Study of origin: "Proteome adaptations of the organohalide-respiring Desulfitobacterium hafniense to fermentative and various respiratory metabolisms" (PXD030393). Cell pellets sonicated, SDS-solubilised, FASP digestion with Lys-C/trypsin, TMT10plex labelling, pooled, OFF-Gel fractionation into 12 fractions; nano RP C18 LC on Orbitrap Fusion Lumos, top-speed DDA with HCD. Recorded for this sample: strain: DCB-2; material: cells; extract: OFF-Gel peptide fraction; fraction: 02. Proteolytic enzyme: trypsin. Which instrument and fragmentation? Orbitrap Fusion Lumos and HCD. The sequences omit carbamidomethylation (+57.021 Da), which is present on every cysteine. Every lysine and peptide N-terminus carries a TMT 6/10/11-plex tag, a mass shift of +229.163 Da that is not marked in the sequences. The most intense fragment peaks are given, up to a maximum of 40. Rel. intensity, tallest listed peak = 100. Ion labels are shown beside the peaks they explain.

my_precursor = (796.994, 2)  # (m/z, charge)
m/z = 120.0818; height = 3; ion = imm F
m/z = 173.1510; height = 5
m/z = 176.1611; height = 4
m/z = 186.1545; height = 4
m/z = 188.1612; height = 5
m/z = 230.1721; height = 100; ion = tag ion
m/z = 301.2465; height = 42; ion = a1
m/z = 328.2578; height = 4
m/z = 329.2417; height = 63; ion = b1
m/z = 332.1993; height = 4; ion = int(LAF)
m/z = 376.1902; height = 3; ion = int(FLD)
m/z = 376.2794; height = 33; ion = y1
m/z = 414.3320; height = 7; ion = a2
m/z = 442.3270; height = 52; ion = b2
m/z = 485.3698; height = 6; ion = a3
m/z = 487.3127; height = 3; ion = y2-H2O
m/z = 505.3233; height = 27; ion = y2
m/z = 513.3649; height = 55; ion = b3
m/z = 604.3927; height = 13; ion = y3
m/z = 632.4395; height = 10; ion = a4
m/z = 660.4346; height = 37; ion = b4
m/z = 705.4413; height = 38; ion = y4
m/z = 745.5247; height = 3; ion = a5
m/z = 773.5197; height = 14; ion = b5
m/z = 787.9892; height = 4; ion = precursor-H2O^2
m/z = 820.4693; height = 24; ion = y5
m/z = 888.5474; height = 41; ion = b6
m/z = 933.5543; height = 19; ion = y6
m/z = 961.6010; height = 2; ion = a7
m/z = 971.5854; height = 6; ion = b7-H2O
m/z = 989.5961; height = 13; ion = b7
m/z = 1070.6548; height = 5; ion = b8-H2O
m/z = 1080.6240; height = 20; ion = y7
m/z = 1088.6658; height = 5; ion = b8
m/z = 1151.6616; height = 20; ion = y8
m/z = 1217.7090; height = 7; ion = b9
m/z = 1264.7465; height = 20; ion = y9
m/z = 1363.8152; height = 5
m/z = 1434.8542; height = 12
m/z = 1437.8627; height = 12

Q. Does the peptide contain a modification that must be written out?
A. Modifications to report: none.

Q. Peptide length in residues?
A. The peptide has 10 residues.

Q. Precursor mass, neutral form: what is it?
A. 1591.973 Da [(m/z − 1.00728) × 2].

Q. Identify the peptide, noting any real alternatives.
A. VLAFLDTVEK
Match probability: 99%

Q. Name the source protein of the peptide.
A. Peptide-binding protein (Dhaf_0254, B8G0Q3), residues 14 to 23.

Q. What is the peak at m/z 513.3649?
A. m/z 513.3649 corresponds to b3, i.e. the first 3 residues (VLA), charge 1+.